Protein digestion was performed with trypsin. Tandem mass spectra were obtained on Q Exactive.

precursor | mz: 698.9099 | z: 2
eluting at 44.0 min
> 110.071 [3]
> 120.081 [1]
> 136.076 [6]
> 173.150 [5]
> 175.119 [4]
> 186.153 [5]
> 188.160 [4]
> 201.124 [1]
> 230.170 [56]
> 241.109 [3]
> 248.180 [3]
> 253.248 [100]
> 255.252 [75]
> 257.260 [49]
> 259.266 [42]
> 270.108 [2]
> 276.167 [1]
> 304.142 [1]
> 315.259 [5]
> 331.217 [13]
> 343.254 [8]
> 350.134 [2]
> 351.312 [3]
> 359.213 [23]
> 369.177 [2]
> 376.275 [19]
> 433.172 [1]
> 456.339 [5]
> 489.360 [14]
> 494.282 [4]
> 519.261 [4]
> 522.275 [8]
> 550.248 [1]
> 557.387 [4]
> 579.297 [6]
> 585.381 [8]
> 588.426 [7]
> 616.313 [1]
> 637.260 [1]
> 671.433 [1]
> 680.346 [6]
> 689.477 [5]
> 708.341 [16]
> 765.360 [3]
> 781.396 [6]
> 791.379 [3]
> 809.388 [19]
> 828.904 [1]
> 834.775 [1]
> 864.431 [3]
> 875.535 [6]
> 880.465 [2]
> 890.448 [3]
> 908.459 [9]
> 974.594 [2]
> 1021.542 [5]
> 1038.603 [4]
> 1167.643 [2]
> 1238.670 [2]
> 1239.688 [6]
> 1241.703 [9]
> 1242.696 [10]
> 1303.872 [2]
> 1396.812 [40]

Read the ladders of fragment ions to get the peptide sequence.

Precursor: m/z 698.9099; charge: 2+; neutral mass: 1395.805 Da.

The y ions, taken from the C-terminus, build up from water plus a proton (19.018):
y1 376.275: +357.257 = K(+229.16)
y2 489.360: +113.085 = L/I
y3 588.426: +99.066 = V
y4 689.477: +101.051 = T
y6 875.535: +186.058 = a gap consistent with A + D, or E + G
y7 1038.603: +163.068 = Y
From the last y ion to the intact peptide (MH+): 358.21 = E with the terminal +229.16

From the N-terminus, the b series, with one proton (1.007) as its origin:
b1 359.213: +358.206 = E with the terminal +229.16
b2 522.275: +163.062 = Y
b3 579.297: +57.022 = G
b4 708.341: +129.044 = E
b5 809.388: +101.047 = T
b6 908.459: +99.071 = V
b7 1021.542: +113.083 = L/I
Step from the last b ion to MH+ less water: 357.26 = K(+229.16)

(tmt)-EYGETVLK(tmt) is the matched peptide, and its calculated mass is 1395.802 Da. Caveat: nothing in these steps tells L from I.

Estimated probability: 99%
Fragment assignments:
376.275,y1
489.360,y2
588.426,y3
689.477,y4
875.535,y6
1038.603,y7
359.213,b1
522.275,b2
579.297,b3
708.341,b4
809.388,b5
908.459,b6
1021.542,b7
791.379,b5-H2O
890.448,b6-H2O
331.217,a1
494.282,a2
680.346,a4
781.396,a5
880.465,a6
1396.812,precursor
350.134,internal-YGE
136.076,Y immonium
230.170,cleaved tag